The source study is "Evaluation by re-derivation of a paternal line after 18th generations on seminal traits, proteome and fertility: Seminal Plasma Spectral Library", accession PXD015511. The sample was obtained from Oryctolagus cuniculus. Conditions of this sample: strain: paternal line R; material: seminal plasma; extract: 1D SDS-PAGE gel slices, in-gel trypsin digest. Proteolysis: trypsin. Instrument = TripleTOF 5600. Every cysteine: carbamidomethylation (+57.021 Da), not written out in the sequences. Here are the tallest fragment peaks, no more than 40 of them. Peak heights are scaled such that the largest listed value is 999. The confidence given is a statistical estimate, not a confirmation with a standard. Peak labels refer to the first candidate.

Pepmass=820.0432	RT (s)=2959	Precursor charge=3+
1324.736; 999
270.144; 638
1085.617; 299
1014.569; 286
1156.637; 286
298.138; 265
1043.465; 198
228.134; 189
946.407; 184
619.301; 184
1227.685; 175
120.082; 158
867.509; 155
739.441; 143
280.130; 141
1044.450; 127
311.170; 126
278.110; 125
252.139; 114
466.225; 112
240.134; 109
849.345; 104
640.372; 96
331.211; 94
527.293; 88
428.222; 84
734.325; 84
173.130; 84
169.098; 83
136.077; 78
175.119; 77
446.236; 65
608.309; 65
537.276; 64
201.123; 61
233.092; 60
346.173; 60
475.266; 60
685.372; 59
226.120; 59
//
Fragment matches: 1043.465: y9+ | 946.407: y8+ | 619.301: y5+ | 120.082: imm(F) | 278.110: b2+ | 849.345: y7+ | 734.325: y6+ | 136.077: imm(Y) | 175.119: y1+
Sequences that fit: {"YNLSPTIFFCATPPDDGNLCR": "probable, 90%"}
Modified residues: only the fixed ones | Calculated monoisotopic mass: 2457.1093 Da | Intensity explained: 19% | Cleavages seen: 7 of 20 | Organism: Oryctolagus cuniculus